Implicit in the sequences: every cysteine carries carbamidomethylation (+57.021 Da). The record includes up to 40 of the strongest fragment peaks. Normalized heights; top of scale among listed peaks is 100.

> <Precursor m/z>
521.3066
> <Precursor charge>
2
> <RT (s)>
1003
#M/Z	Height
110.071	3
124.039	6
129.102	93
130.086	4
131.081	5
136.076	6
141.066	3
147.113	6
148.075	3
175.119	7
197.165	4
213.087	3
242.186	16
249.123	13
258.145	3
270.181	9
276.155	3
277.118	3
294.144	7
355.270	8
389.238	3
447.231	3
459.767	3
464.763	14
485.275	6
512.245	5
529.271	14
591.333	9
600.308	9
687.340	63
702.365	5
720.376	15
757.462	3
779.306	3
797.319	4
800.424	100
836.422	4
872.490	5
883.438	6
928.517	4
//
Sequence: IKISAPQER [0.99]
Modified residues: none
Formula: C45H80N14O14
Calculated mass: 1040.5978 Da
Precursor error: +0.8 ppm
From protein: Beta-centractin (ACTR1B, P42025)
Taxon: Homo sapiens
Residues the ladder does not order: P6-E8
Peak labels: y1 = 175.119, b2 = 242.186, b3 = 355.270, y8 2+ = 464.763, y4-NH3 = 512.245, y4 = 529.271, y5 = 600.308, y6 = 687.340, y7 = 800.424, y8 = 928.517

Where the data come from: The sample was taken from Homo sapiens. Conditions of this sample: material: right atrium biopsy; clinical group: mitral valve regurgitation; fraction: 8. The proteins were cleaved with trypsin. MS/MS on Q Exactive, fragmentation by HCD.